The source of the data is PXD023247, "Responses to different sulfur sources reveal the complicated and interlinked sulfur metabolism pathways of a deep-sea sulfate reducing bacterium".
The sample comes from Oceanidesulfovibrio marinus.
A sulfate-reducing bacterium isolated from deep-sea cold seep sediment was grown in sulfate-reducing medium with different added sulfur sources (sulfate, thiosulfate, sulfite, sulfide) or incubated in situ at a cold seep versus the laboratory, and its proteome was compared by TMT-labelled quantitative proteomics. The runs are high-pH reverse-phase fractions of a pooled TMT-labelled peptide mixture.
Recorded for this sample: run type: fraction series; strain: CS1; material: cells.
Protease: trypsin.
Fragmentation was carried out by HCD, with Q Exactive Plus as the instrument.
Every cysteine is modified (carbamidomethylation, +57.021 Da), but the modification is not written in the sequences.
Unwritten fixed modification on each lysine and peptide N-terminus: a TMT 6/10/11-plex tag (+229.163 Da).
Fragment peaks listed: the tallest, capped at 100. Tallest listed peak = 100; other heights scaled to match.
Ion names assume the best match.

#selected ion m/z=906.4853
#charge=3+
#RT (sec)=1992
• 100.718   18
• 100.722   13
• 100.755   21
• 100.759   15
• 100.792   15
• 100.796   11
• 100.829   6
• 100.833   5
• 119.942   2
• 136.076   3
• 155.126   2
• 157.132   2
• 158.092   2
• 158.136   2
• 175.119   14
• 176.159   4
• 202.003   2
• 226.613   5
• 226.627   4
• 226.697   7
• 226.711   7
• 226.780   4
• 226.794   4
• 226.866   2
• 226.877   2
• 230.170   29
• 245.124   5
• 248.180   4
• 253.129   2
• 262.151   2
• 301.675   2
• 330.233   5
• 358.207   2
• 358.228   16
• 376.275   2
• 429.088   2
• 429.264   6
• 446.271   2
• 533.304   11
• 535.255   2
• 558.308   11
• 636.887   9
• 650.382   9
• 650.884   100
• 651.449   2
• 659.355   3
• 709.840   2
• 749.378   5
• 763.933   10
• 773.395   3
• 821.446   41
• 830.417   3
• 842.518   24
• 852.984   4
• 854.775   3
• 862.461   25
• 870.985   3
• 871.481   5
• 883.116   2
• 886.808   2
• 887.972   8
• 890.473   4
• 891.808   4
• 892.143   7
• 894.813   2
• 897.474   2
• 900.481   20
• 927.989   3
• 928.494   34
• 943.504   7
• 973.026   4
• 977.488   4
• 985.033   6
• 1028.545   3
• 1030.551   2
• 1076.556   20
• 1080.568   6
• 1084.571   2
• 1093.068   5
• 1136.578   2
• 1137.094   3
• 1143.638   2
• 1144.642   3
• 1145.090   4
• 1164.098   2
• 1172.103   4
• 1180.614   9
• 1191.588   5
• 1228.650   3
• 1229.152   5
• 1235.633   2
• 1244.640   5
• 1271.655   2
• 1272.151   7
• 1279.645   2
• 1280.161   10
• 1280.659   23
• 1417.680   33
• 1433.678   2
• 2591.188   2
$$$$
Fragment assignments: y1 +R 175.119, y2 +S 262.151, y4 +AL 446.271, y5 +S 533.304, y7 +SE 749.378, y8 +I 862.461, y9 +D 977.488, y10 +V 1076.556, y11 +D 1191.588, y13 +PE 1417.680, y14^2+ +K 887.972, y16^2+ +GL 973.026, y18^2+ +TN 1080.568, y19^2+ +E 1145.090, y20^2+ +A 1180.614, b1 +Q 358.228, b2 +A 429.264, b3 +E 558.308, b4 +T 659.355, b5 +N 773.395, b6 +G 830.417, b7 +L 943.504, b8^2+ +K 650.884, b10^2+ +PE 763.933, b11^2+ +D 821.446, b12^2+ +V 870.985, b13^2+ +D 928.494, b14^2+ +I 985.033, b15^2+ +S 1028.545, b16^2+ +E 1093.068, b17^2+ +S 1136.578, b18^2+ +A 1172.103, b19^2+ +L 1228.650, y1-17 158.092, y2-17 245.124, y3-17 358.207, a1 330.233, parent-18^3+ 900.481, intact tag 230.170, b12^2+ isotope 871.481, b19^2+ isotope 1229.152
Proposed peptide: QAETNGLKPEDVDISESALSR (almost certain)
Elemental formula: C109[13C]8H195N29[15N]2O42
Mass error: +2.0 ppm
Bond coverage: 19 of 20
Protein match: Lon protease (lon, A0A6P1ZFG2)
Position in protein: 542-562
Neutral mass: 2716.434 Da